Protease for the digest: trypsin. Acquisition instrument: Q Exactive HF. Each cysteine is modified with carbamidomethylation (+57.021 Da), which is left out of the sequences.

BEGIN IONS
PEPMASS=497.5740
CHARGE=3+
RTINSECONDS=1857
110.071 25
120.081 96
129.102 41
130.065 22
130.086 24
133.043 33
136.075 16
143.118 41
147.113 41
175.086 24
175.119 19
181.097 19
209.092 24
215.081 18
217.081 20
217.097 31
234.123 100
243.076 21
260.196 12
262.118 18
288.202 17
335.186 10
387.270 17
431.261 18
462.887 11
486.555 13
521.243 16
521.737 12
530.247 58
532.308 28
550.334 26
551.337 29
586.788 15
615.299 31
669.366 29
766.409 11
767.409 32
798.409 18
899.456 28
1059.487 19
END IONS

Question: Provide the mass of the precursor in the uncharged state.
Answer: The calculation (m/z − 1.00728) × 3 returns 1489.700 Da.

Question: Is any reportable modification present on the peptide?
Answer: No modification to report.

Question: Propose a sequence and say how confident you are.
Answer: NFGLCTEHTGNLK (prob. 0.99)

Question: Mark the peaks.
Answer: immonium H 110.071; immonium F 120.081; y1-H2O 129.102; y1-NH3 130.086; immonium C(cam) 133.043; y1 147.113; a2 234.123; y2 260.196; b2 262.118; y6++ 335.186; y4 431.261; y9-H2O++ 521.243; y9-NH3++ 521.737; y9++ 530.247; y5 532.308; y10++ 586.788; y11++ 615.299; y6 669.366; y7 798.409; y8 899.456; y9 1059.487